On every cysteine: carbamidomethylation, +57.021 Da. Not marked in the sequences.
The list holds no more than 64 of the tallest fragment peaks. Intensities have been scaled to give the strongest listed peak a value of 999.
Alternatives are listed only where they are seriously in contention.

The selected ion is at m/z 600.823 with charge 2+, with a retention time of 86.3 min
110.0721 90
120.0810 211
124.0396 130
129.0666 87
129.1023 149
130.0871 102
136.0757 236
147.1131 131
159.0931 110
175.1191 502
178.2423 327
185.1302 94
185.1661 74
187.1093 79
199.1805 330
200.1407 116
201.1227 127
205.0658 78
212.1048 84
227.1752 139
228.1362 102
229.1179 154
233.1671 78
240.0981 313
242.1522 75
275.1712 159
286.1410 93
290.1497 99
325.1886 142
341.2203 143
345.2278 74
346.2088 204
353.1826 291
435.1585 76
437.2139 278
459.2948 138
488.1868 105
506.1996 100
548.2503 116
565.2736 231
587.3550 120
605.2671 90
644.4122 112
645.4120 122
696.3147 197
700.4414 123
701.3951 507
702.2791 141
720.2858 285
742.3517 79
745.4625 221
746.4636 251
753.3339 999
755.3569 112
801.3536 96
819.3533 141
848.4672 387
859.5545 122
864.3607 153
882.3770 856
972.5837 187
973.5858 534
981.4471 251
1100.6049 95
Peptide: (pyro)-QQLFNQLAGAK
Match probability: 0.99
Elemental formula: C54H85N15O16 | Theoretical neutral mass: 1199.6299 Da | Explained intensity: 27% | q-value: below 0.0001 | Measured neutral mass: 1199.631 Da
Peak labels:
- y1 +K, 147.11
- y3 +GA, 275.17
- y4 +A, 346.21
- y5 +L, 459.29
- y6 +Q, 587.36
- y7 +N, 701.40
- y8 +F, 848.47
- b2 +(pyro)-QQ, 240.10
- b3 +L, 353.18
- b6 +FNQ, 742.35
- y1-H2O, 129.10
- y1-NH3, 130.09
- y2-H2O, 200.14
- y2-NH3, 201.12
- a2, 212.10
- a3, 325.19
- internal-LAG, 242.15
- immonium F, 120.08
Further peaks fit a co-eluting peptide: IINLTSVVALR/2 at m/z 599.88, with y1 175.12, b2 227.18, b3 341.22, y6 644.41, y7 745.46, y9 972.58

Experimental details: The sample was taken from Moorella thermoacetica ATCC 39073. Experimental condition: strain: ATCC 39073. Digestion: trypsin. Instrument used: Orbitrap Fusion Lumos. Fragmentation used: HCD.